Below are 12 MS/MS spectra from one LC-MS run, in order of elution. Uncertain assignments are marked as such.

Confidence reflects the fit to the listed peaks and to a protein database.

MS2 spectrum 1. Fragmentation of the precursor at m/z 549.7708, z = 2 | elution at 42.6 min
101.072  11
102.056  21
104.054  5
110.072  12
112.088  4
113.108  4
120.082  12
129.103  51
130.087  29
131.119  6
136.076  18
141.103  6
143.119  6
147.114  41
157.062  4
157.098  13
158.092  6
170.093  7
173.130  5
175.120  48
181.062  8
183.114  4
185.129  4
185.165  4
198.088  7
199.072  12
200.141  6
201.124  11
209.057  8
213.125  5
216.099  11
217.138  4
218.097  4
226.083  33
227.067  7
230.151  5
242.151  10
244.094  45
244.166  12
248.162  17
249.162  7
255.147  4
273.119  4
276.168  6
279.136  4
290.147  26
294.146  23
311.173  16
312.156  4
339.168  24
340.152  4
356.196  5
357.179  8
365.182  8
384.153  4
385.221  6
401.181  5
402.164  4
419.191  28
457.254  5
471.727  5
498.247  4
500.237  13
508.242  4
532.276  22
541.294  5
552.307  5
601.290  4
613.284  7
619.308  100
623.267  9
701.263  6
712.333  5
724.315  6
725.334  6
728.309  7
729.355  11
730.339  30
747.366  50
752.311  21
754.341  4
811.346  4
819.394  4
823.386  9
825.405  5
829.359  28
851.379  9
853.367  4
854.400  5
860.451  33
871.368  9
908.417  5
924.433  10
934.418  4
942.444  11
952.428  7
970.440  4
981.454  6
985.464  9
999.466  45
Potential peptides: {"VGLTDDEVTK with a sodium ion in place of a proton (+21.982 Da); the site is not settled": "90%"}
Annotated peaks: y1 147.11 | y2 248.16 | y5 613.28 | y6 728.31 | y7 829.36 | y8 942.44 | y8++ 471.73 | y9 999.47 | y9++ 500.24 | b2 157.10 | b6 623.27 | b7 752.31 | b8 851.38 | b9 952.43 | y1-NH3 130.09 | y2-H2O 230.15 | y7-H2O 811.35 | y8-H2O 924.43 | y9-H2O 981.45 | b9-H2O 934.42 | a2 129.10 | a7 724.32 | a8 823.39 | imm(E) 102.06

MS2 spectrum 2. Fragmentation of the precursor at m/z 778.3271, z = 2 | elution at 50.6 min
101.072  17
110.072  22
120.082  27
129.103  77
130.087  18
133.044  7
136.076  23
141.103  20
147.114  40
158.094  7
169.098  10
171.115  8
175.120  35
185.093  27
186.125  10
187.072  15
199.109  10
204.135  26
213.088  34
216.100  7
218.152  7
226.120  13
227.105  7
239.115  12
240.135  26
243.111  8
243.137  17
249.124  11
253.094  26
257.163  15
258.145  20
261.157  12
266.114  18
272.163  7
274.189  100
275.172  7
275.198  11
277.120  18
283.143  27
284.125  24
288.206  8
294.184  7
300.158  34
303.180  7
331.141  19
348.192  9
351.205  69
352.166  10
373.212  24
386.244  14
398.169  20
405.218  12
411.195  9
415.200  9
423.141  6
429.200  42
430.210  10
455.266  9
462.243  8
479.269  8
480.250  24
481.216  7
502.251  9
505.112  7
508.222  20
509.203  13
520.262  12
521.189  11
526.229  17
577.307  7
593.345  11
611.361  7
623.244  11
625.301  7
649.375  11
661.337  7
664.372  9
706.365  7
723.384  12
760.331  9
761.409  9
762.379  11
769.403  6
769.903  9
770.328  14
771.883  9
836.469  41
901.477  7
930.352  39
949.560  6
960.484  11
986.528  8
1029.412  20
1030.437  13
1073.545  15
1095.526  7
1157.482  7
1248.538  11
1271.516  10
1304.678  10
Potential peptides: {"DPANQVC(cam)FDC(cam)SNK as its M+1 isotope": "99%"}
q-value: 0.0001
Annotated peaks: y1 147.11 | y2 261.16 | y3 348.19 | y4 508.22 | y5 623.24 | y6 770.33 | y7 930.35 | y8 1029.41 | y9 1157.48 | y10 1271.52 | b2 213.09 | b3 284.13 | b4 398.17 | b5 526.23 | b6 625.30 | y1-H2O 129.10 | y1-NH3 130.09 | b3-H2O 266.11 | b5-NH3 509.20 | a2 185.09 | internal-PAN 283.14 | imm(Q) 101.07 | imm(F) 120.08 | imm(C(cam)) 133.04

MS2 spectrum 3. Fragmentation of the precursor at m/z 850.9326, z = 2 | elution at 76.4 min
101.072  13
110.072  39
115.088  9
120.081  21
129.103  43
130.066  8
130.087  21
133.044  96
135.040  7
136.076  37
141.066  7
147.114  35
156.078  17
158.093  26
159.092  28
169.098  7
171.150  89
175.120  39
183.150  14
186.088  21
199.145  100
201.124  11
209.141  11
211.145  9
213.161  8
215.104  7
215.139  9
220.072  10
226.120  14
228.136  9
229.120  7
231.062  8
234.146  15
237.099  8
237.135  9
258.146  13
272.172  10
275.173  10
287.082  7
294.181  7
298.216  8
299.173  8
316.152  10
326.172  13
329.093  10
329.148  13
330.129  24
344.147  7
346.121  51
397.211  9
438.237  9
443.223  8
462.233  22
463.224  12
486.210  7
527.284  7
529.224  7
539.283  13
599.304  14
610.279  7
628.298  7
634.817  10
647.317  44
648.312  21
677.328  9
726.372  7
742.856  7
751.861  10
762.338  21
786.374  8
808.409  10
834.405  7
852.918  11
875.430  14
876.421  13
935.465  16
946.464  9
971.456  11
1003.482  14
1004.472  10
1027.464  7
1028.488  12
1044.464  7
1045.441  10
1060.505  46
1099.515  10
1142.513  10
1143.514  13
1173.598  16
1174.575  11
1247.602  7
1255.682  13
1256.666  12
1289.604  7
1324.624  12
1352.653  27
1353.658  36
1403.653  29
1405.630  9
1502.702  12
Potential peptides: {"VVVN(deam)DLGGALDGQGGNSK": "50%", "none of these": "50%"}
Annotated peaks: y1 147.11 | y2 234.15 | y5 462.23 | y7 647.32 | y8 762.34 | y9 875.43 | y10 946.46 | y11 1003.48 | y12 1060.51 | y13 1173.60 | y15 1403.65 | y16 1502.70 | y16++ 751.86 | b2 199.15 | b3 298.22 | b15 1353.66 | y1-H2O 129.10 | y1-NH3 130.09 | y16-H2O++ 742.86 | b9-H2O 808.41 | a2 171.15 | internal-GGA 186.09 | internal-LGG 228.14 | internal-LGGA 299.17 | internal-VN(deam)D 330.13 | internal-N(deam)DL 344.15 | imm(Q) 101.07

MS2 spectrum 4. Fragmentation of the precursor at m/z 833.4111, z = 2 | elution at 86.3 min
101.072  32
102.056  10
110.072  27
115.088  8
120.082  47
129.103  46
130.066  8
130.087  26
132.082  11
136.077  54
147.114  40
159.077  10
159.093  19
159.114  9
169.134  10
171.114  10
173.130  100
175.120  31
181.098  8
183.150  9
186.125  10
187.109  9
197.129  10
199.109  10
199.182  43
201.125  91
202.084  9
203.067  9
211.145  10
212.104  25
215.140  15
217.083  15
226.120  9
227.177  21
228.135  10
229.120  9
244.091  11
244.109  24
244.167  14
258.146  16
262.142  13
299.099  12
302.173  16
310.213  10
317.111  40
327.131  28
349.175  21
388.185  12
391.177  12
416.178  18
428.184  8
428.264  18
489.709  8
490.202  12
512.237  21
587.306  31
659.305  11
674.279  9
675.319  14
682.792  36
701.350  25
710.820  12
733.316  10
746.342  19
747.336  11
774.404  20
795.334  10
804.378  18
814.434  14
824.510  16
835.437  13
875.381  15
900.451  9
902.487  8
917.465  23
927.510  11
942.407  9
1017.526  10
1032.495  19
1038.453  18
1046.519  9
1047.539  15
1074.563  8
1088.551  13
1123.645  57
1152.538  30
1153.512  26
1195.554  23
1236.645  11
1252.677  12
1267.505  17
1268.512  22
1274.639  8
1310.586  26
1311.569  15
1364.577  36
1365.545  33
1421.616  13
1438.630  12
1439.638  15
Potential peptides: {"IIQDYDLEEEELR as its M+1 isotope": "98%"}
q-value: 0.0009
Annotated peaks: y1 175.12 | y6 804.38 | y7 917.47 | y8 1032.50 | y9 1195.55 | y10 1310.59 | y11 1438.63 | b2 227.18 | y11-NH3 1421.62 | y11-H2O++ 710.82 | a2 199.18 | imm(Q) 101.07 | imm(E) 102.06 | imm(Y) 136.08 | y11 M+1 1439.64

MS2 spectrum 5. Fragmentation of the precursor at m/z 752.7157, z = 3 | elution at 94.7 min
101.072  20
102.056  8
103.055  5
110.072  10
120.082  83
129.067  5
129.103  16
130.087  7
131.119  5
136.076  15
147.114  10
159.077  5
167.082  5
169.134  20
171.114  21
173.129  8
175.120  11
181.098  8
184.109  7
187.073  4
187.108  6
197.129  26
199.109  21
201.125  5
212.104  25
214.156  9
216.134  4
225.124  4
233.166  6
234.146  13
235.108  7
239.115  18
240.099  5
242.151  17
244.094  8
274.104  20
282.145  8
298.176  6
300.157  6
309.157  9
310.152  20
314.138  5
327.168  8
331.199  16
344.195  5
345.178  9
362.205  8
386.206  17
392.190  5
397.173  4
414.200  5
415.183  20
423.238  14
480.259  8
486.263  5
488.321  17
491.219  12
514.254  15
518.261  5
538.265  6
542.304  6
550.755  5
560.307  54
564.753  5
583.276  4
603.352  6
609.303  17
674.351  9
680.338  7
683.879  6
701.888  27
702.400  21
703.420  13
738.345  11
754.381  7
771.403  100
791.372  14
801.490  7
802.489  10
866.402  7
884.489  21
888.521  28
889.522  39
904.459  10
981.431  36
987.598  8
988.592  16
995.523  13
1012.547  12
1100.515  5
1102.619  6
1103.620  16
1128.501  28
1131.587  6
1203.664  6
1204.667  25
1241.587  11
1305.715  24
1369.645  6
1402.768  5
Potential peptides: {"THALGEEQDFIQLPNPTQSK as its M+3 isotope": "99%"}
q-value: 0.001
Annotated peaks: y1 147.11 | y2 234.15 | y3 362.21 | y5 560.31 | y6 674.35 | y7 771.40 | y7++ 386.21 | y8 884.49 | y9 1012.55 | b2 239.12 | b3 310.15 | b4 423.24 | b5 480.26 | b6 609.30 | b7 738.35 | b8 866.40 | b9 981.43 | b9++ 491.22 | b10 1128.50 | b10++ 564.75 | b11 1241.59 | b12 1369.65 | y1-H2O 129.10 | y1-NH3 130.09 | y2-H2O 216.13 | y3-H2O 344.20 | y3-NH3 345.18 | y7-NH3 754.38 | y9-NH3 995.52 | internal-GE-CO 159.08 | internal-LG 171.11 | internal-PT-H2O 181.10 | internal-PN-CO 184.11 | internal-GE 187.07 | internal-PT 199.11 | internal-PN 212.10 | internal-IQ-CO 214.16 | internal-IQ 242.15 | internal-QD 244.09 | internal-LGE-H2O 282.15 | internal-LGE 300.16 | internal-PNP 309.16 | internal-PTQ 327.17 | internal-PTQS 414.20 | internal-PNPTQ 538.27 | imm(Q) 101.07 | imm(E) 102.06 | imm(H) 110.07 | imm(F) 120.08

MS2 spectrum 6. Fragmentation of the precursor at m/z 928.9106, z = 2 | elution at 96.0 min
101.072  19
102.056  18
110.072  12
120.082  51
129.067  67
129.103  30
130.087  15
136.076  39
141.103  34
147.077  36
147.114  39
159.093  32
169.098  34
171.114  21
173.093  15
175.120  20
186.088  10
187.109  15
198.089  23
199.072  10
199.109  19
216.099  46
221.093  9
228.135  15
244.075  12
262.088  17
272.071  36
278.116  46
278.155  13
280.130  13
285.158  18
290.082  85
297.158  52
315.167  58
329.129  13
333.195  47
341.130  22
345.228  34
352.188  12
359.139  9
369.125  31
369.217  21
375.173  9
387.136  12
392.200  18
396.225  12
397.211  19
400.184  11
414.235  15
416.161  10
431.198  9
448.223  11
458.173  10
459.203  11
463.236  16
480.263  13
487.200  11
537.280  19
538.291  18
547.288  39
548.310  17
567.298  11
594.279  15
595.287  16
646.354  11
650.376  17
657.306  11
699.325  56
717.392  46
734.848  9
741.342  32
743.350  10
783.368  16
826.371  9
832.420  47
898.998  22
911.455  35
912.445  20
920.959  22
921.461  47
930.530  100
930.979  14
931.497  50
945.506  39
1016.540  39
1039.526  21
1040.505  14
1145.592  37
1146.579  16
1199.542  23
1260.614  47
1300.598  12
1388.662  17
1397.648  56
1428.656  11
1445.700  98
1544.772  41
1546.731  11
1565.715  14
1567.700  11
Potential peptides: {"EC(cam)PAPTC(cam)GAGIFMANMK as its M+2 isotope": "99%"}
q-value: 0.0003
Annotated peaks: y1 147.11 | y2 278.16 | y3 392.20 | y4 463.24 | y5 594.28 | y6 741.34 | y8 911.46 | y11 1199.54 | y12 1300.60 | y13 1397.65 | y13++ 699.33 | y14++ 734.85 | y15++ 783.37 | b2 290.08 | b3 387.14 | b4 458.17 | y1-H2O 129.10 | y1-NH3 130.09 | y3-NH3 375.17 | b2-H2O 272.07 | b3-H2O 369.13 | a1 102.06 | a2 262.09 | a3 359.14 | internal-GAG 186.09 | internal-C(cam)PA 329.13 | internal-PTC(cam)G 416.16 | internal-PTC(cam)GA 487.20 | imm(F) 120.08 | y5 M+1 595.29

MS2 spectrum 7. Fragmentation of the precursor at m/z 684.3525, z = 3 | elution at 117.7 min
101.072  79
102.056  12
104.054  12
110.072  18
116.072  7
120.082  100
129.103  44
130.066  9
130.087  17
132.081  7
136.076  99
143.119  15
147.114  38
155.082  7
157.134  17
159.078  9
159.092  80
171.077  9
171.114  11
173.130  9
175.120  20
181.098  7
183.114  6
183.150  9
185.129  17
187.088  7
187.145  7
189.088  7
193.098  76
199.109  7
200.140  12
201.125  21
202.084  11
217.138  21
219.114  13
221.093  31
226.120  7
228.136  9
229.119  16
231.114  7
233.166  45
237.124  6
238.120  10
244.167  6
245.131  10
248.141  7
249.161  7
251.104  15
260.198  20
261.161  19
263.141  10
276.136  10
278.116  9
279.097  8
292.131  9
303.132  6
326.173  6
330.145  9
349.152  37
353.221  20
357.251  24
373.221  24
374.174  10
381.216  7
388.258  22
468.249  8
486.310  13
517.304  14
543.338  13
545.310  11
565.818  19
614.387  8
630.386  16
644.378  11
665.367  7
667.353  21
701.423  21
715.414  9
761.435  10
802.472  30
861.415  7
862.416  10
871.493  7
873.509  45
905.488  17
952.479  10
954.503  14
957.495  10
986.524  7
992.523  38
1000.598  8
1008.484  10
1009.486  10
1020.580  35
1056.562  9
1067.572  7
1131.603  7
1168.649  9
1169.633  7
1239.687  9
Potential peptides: {"LFASN(deam)FEATLNQSDHLLK as its M+2 isotope": "70%", "none of these": "30%"}
Annotated peaks: y1 147.11 | y2 260.20 | y3++ 187.15 | y8 954.50 | y10 1168.65 | y11 1239.69 | b2 261.16 | y1-H2O 129.10 | y1-NH3 130.09 | a2 233.17 | imm(Q) 101.07 | imm(E) 102.06 | imm(H) 110.07 | imm(F) 120.08

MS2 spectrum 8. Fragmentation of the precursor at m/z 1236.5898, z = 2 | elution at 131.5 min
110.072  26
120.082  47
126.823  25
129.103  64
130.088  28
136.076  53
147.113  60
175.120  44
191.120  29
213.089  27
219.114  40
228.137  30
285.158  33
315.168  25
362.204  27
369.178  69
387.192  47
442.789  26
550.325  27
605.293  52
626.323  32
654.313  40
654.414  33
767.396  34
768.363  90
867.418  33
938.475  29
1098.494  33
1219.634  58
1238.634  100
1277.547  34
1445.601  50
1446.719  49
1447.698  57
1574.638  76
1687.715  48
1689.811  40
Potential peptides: {"IGDTINGLIESTC(cam)TEVYNETNK as its M+1 isotope": "80%", "IGDTIN(deam)GLIESTC(cam)TEVYNETNK": "10%"}
Deamidation and a 13C precursor both add about 1 Da.
Annotated peaks, assuming the first: y1 147.11 | y3 362.20 | y5 605.29 | y6 768.36 | y7 867.42 | y12 1445.60 | y13 1574.64 | y14 1687.72 | b4 387.19 | y1-H2O 129.10 | y1-NH3 130.09 | b4-H2O 369.18 | b7-NH3 654.31 | b8-NH3 767.40 | internal-IN 228.14 | internal-ING 285.16 | imm(Y) 136.08

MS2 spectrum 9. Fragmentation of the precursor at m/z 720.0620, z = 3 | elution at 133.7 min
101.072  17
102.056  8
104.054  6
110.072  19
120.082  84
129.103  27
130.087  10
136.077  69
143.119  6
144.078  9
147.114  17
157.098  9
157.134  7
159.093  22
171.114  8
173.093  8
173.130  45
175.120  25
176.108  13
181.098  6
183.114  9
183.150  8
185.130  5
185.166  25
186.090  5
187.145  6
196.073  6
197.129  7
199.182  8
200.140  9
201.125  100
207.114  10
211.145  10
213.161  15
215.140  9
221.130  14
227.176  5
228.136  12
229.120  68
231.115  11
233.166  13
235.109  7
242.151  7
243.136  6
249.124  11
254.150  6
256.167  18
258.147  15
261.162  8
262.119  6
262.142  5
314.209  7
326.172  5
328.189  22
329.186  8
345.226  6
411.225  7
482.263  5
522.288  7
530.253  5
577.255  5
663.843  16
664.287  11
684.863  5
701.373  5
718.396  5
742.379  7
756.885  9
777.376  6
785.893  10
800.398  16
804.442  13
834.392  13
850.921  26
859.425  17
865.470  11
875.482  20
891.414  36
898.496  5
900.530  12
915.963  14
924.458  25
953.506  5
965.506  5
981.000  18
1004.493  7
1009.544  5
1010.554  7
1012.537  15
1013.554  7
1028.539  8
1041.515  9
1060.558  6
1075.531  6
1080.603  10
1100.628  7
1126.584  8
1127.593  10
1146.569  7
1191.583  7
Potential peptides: {"GVVITNSNIIAAIGGISC(cam)NAGR as its M+1 isotope": "90%"}
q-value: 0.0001
Annotated peaks: y1 175.12 | y5 577.26 | y6 664.29 | y7 777.38 | y8 834.39 | y9 891.41 | y10 1004.49 | y11 1075.53 | y12 1146.57 | b2 157.10 | b3 256.17 | b9 898.50 | a2 129.10

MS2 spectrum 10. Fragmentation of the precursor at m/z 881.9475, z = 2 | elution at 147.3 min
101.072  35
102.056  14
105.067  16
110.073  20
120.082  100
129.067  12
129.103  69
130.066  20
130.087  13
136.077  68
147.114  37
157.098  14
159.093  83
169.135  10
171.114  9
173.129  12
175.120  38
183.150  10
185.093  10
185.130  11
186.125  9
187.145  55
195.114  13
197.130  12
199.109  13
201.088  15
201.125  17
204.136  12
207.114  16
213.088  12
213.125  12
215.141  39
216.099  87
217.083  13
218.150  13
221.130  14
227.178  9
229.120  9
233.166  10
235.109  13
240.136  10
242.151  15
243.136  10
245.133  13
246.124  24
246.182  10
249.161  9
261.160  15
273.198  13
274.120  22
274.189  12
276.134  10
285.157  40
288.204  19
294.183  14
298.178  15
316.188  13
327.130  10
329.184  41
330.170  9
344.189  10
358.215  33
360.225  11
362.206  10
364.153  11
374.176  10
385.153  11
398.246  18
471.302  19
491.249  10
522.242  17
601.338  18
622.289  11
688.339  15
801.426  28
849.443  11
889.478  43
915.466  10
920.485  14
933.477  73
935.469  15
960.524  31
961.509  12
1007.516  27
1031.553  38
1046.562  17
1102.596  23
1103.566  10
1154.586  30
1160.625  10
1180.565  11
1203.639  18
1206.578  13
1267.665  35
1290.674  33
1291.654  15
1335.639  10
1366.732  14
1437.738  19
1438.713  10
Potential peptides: {"AEWSELIPTIMENTK as its M+1 isotope": "90%"}
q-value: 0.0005
Annotated peaks: y1 147.11 | y3 362.21 | y4 491.25 | y5 622.29 | y8 933.48 | y9 1046.56 | b2 201.09 | y1-H2O 129.10 | y1-NH3 130.09 | y8-H2O 915.47 | imm(E) 102.06 | imm(W) 159.09

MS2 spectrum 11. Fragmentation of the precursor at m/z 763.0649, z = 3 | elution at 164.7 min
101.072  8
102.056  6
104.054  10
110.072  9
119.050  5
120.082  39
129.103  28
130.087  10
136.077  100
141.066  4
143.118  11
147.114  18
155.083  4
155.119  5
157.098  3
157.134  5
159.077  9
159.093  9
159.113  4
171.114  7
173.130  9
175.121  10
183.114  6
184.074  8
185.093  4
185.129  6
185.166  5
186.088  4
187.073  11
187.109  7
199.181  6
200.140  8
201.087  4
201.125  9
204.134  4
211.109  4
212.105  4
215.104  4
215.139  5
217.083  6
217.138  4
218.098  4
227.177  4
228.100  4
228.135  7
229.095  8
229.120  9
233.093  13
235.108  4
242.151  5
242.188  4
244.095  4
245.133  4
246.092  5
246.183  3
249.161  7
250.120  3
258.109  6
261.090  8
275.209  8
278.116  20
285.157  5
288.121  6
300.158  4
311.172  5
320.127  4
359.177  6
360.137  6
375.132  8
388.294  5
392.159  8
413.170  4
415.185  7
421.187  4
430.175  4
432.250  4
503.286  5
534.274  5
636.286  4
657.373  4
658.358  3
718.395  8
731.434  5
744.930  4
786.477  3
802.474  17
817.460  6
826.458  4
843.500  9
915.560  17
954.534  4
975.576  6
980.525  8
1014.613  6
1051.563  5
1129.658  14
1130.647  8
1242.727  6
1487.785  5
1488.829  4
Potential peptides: {"YNNMLYSSAIDVLADDILKK as its M+1 isotope": "99%"}
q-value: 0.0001
Annotated peaks: y1 147.11 | y2 275.21 | y3 388.29 | y6 731.43 | y7 802.47 | y8 915.56 | y10 1129.66 | y11 1242.73 | b2 278.12 | b3 392.16 | b5 636.29 | y1-H2O 129.10 | y1-NH3 130.09 | b2-NH3 261.09 | b3-NH3 375.13 | a2 250.12 | internal-AID 300.16 | internal-NML 359.18 | internal-NNM 360.14 | internal-LADD 415.19 | imm(M) 104.05 | imm(Y) 136.08

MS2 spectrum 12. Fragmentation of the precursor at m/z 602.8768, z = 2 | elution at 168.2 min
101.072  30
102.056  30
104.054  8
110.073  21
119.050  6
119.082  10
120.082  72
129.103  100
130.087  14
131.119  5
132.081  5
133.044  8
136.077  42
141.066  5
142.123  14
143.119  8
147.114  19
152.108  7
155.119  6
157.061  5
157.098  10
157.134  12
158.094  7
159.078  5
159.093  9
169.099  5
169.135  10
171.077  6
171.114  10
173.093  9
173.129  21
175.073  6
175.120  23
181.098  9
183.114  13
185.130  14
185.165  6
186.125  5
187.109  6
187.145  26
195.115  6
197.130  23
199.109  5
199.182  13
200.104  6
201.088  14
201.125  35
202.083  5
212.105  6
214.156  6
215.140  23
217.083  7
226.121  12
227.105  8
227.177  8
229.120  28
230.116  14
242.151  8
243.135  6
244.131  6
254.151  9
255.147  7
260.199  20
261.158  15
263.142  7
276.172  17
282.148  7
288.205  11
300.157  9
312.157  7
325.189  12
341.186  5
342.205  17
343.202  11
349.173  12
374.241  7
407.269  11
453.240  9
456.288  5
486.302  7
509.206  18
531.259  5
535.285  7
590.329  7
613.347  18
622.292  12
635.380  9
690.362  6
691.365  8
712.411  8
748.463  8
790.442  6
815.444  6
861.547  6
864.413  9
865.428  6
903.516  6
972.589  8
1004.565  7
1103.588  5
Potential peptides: {"LTQLLDIFKL as its M+1 isotope": "85%", "none of these": "15%"}
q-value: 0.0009
Annotated peaks: y2 260.20 | y3 407.27 | y5 635.38 | y6 748.46 | y7 861.55 | b2 215.14 | b3 343.20 | b4 456.29 | y8-NH3 972.59 | y8-H2O++ 486.30 | b2-H2O 197.13 | b3-H2O 325.19 | a2 187.15 | imm(Q) 101.07 | imm(F) 120.08

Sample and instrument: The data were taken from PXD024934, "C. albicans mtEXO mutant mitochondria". The origin of the sample is Candida albicans. Protease: trypsin. Run on LTQ Orbitrap Elite, fragmented with HCD.